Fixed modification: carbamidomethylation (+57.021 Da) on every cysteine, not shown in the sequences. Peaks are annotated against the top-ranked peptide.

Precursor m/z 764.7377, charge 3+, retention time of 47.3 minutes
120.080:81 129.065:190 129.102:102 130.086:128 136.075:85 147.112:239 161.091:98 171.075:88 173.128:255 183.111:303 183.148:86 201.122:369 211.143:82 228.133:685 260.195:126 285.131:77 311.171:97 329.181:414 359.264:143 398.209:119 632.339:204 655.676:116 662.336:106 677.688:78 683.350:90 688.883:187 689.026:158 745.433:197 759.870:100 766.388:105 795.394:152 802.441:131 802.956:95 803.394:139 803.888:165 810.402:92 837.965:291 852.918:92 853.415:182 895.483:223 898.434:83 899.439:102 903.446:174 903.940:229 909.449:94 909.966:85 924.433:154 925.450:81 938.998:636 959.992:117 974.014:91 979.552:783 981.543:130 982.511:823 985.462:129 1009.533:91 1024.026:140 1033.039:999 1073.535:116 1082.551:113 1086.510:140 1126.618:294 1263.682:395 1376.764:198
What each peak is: 147.112 y1, 260.195 y2, 359.264 y3, 745.433 y7, 979.552 y9, 1126.618 y10, 1263.682 y11, 632.339 y11++, 1376.764 y12, 688.883 y12++, 802.441 y14++, 837.965 y15++, 895.483 y16++, 938.998 y17++, 982.511 y18++, 1033.039 y19++, 689.026 y19+++, 129.065 b2, 228.133 b3, 329.181 b4, 853.415 b17++, 909.966 b18++, 1073.535 b21++, 129.102 y1-H2O, 130.086 y1-NH3, 974.014 y18-NH3++, 1024.026 y19-H2O++, 311.171 b4-H2O, 398.209 b5-H2O, 898.434 b10-H2O, 173.128 internal VT-CO, 183.111 internal VT-H2O, 201.122 internal VT, 285.131 internal HF, 120.080 imm. F
Potential peptides:
1. GAVTSSDANIIHFPHSALDVIK (0.99)
Modified residues: none | Chemical formula: C102H162N28O32 | Intensity explained: 74% | Cleavages seen: 17 of 21 | Protein's organism: Caenorhabditis elegans

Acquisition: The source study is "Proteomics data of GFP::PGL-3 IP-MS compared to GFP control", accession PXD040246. The sample analysed here came from Caenorhabditis elegans. Sample details: material: embryos; treatment: heat stress (26 °C); extract: GFP-Trap immunoprecipitation. Proteins were cut into peptides with trypsin. Acquired on Orbitrap Exploris 480 with HCD.